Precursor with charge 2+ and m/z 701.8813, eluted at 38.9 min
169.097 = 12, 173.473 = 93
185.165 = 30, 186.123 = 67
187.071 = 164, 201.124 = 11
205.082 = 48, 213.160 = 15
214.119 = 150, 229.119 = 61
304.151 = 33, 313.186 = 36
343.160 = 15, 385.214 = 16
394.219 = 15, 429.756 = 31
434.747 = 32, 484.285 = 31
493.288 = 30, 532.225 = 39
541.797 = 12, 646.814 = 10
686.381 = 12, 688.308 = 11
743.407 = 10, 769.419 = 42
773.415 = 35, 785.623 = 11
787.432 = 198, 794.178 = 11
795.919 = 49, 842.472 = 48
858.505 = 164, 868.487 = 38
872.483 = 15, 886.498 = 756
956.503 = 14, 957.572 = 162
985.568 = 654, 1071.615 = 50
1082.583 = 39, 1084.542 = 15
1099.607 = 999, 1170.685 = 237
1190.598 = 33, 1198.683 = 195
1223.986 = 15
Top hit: IVDRTTTVVNVEG [very high]
Modified residues: none
Elemental formula: C59H103N17O22
Monoisotopic mass: 1401.7464 Da
Matched intensity: 91%
Bond coverage: 8 of 12
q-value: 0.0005
Measured neutral mass: 1401.748 Da
Order taken from the database: I1-V2, D3-R4, E12-G13
Fragment matches: 205.082: y2, 304.151: y3, 1190.598: y11, 213.160: b2, 484.285: b4, 686.381: b6, 787.432: b7, 394.219: b7(2+), 886.498: b8, 985.568: b9, 493.288: b9(2+), 1099.607: b10, 1198.683: b11, 187.071: y2-H2O, 769.419: b7-H2O, 385.214: b7-H2O(2+), 868.487: b8-H2O, 434.747: b8-H2O(2+), 1082.583: b10-NH3, 541.797: b10-NH3(2+), 185.165: a2, 858.505: a8, 957.572: a9, 1071.615: a10, 1170.685: a11, 186.123: int VN-CO, 201.124: int TV, 214.119: int VN, 229.119: int VE, 313.186: int VVN, 343.160: int NVE

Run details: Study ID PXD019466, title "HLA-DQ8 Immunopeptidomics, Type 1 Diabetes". Sample from Homo sapiens. The sample: material: B lymphoblastoid cells (EBV-transformed), HLA-DQ8 immunopurified peptides; extract: anti-HLA-DQ immunoaffinity, acid elution. No protease digestion was performed before the peptides were measured. Acquisition was done on Orbitrap Fusion.